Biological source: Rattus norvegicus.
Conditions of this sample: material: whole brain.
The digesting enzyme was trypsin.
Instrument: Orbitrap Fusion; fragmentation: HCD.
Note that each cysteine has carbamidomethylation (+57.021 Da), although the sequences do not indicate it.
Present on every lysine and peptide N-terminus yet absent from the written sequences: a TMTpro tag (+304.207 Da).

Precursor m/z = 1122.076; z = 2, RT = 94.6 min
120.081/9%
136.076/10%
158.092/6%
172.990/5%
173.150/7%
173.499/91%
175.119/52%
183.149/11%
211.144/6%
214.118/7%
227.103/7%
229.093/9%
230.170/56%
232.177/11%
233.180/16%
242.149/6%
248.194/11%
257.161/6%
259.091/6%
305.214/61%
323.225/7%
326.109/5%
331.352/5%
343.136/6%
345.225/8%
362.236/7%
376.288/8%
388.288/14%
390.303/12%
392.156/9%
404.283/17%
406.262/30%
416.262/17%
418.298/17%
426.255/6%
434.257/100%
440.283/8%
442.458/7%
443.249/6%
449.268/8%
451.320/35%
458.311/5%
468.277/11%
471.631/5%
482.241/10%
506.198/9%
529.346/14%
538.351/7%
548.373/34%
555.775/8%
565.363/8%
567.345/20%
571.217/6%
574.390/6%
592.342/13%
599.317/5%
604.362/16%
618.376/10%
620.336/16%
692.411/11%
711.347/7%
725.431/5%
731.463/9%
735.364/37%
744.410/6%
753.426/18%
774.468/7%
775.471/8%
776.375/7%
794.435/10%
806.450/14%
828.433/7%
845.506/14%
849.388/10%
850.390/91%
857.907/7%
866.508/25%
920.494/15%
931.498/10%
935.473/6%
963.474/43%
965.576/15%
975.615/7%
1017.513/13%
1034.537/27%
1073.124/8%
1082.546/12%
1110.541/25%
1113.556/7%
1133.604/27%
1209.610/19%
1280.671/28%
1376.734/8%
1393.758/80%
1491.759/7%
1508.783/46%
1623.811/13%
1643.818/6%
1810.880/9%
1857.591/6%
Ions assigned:
175.119 → y1 +R
345.225 → y3 +AV
416.262 → y4 +A
529.346 → y5 +L
692.411 → y6 +Y
806.450 → y7 +N
920.494 → y8 +N
1034.537 → y9 +N
1133.604 → y10 +V
1280.671 → y11 +F
1393.758 → y12 +L
1508.783 → y13 +D
1623.811 → y14 +D
434.257 → b1 +E
620.336 → b2 +W
735.364 → b3 +D
850.390 → b4 +D
963.474 → b5 +L
1110.541 → b6 +F
1209.610 → b7 +V
158.092 → y1-17
257.161 → y2-17
1017.513 → y9-17
1376.734 → y12-17
1491.759 → y13-17
406.262 → a1
592.342 → a2
935.473 → a5
1082.546 → a6
1113.556 → parent-17^2
214.118 → int VN
229.093 → int NN
242.149 → int AAV
343.136 → int NNN
392.156 → int NNY
506.198 → int NNNY
120.081 → Imm-F
136.076 → Imm-Y
305.214 → whole tag
Peptide: EWDDLFVNNNYLAAVR (secure)
Monoisotopic mass: 2242.1343 Da | Cleavages seen: 14 of 15 | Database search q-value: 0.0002 | Order not shown by the fragments: A14-V15